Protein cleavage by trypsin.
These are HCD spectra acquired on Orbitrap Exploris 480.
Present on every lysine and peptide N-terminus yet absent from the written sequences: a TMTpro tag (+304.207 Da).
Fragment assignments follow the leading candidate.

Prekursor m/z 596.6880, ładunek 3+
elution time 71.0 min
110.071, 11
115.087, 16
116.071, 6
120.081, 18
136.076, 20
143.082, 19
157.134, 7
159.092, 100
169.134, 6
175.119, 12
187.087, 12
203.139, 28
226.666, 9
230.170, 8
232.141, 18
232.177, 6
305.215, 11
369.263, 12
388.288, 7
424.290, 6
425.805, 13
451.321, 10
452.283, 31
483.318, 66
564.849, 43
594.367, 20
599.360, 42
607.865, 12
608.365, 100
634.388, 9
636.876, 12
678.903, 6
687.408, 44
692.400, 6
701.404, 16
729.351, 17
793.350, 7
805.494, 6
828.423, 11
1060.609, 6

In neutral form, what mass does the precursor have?
A neutral mass of 1787.042 Da follows from (m/z − 1.00728) × 3.

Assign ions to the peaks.
  159.092 Imm-W
  608.365 b5²⁺
  483.318 b3²⁺
  564.849 b4²⁺
  599.360 b5-H2O²⁺
  203.139 y2
  136.076 Imm-Y
  143.082 int AA
  115.087 int AA-CO
  701.404 b6²⁺
  425.805 b2²⁺
  369.263 b1²⁺
  305.215 tag ion
  692.400 b6-H2O²⁺

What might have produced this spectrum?
KIDYSWIAAL
Posterior probability: 99%

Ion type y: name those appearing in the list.
y2.